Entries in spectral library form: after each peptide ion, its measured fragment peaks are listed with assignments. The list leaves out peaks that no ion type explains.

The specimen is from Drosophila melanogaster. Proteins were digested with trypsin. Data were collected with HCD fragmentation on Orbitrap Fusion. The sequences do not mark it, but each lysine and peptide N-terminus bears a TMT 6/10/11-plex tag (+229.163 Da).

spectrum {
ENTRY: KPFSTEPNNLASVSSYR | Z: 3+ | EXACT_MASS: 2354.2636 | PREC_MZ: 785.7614
Product m/z|Int.|assignment
136.076|11|Y immonium
158.093|9|y1-NH3
175.119|35|y1
184.108|5|internal PN-CO
212.103|30|internal PN
217.134|11|internal PF-CO
229.093|7|internal NN
230.170|100|intact tag
245.129|9|internal PF
294.218|27|b1²⁺
321.156|18|y2-NH3
326.146|40|internal PNN
332.161|6|internal PFS
338.182|8|y2
408.188|9|y3-NH3
416.278|19|b3²⁺
425.215|10|y3
439.230|10|internal PNNL
459.795|36|b4²⁺
495.220|10|y4-NH3
501.313|12|b5-H2O²⁺
510.269|6|internal PNNLA
510.319|36|b5²⁺
512.247|27|y4
559.434|29|a1
562.250|5|internal PFSTE
565.835|10|b6-H2O²⁺
574.840|87|b6²⁺
587.429|99|b1
611.316|17|y5
623.367|16|b7²⁺
680.389|32|b8²⁺
680.890|33|b8²⁺ isotope
698.348|58|y6
728.900|10|b9-NH3²⁺
729.399|10|b9-NH3²⁺ isotope
737.410|36|b9²⁺
737.911|45|b9²⁺ isotope
751.375|6|y7-H2O
769.386|95|y7
780.092|10|prec-NH3³⁺
780.422|20|prec-NH3³⁺ isotope
793.952|8|b10²⁺
794.454|11|b10²⁺ isotope
831.552|7|b3
882.470|28|y8
918.583|8|b4
979.487|5|y9-NH3
991.637|6|a5
996.513|22|y9
1019.631|8|b5
1093.529|5|y10-NH3
1110.556|17|y10
1120.679|11|a6
1148.674|20|b6
1190.587|10|y11-NH3
1207.609|52|y11
1768.857|5|y16
1769.859|11|y16 isotope
}
P(correct): 99%

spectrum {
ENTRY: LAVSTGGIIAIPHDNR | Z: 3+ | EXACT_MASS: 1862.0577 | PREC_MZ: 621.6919
Product m/z|Int.|assignment
157.133|4|internal IA-CO
175.119|8|y1
185.128|4|internal IA
207.124|2|internal PH-CO
228.134|2|internal GGI
230.170|21|intact tag
235.119|10|internal PH
253.093|3|internal HD
271.127|9|y4²⁺
272.135|6|y2-NH3
289.161|41|y2
315.259|5|a1
319.653|14|y5²⁺
343.254|11|b1
350.145|4|internal PHD
386.296|2|a2
387.161|2|y3-NH3
404.188|9|y3
414.291|19|b2
464.188|3|internal PHDN
485.364|3|a3
513.359|25|b3
524.220|3|y4-NH3
541.247|10|y4
582.381|5|b4-H2O
600.391|12|b4
638.300|88|y5
683.428|3|b5-H2O
701.439|6|b5
740.449|2|b6-H2O
751.384|12|y6
758.461|12|b6
787.487|4|a7
797.471|2|b7-H2O
815.482|100|b7
822.421|28|y7
900.573|12|a8
928.566|50|b8
935.505|15|y8
1041.650|7|b9
1042.653|7|b9 isotope
1112.686|7|b10
1113.689|8|b10 isotope
}
P(correct): 99%

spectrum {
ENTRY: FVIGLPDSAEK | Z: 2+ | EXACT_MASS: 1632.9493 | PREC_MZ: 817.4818
Product m/z|Int.|assignment
120.081|6|F immonium
213.086|2|internal PD
230.169|100|intact tag
270.180|2|internal VIG
300.118|2|internal PDS
349.242|18|a1
371.155|1|internal PDSA
376.274|41|y1
377.237|60|b1
438.236|2|y6²⁺
448.311|16|a2
476.305|60|b2
487.306|3|y2-H2O
500.197|2|internal PDSAE
505.317|12|y2
561.395|5|a3
576.353|7|y3
589.389|27|b3
645.375|1|y4-H2O
646.410|54|b4
663.385|39|y4
731.499|14|a5
759.494|29|b5
761.385|2|y5-NH3
778.411|4|y5
857.456|4|y6-H2O
875.465|68|y6
971.575|8|b7
988.547|6|y7
1045.569|23|y8
1058.604|2|b8
1158.653|13|y9
1257.721|5|y10
1258.729|7|y10 isotope
}
P(correct): 99%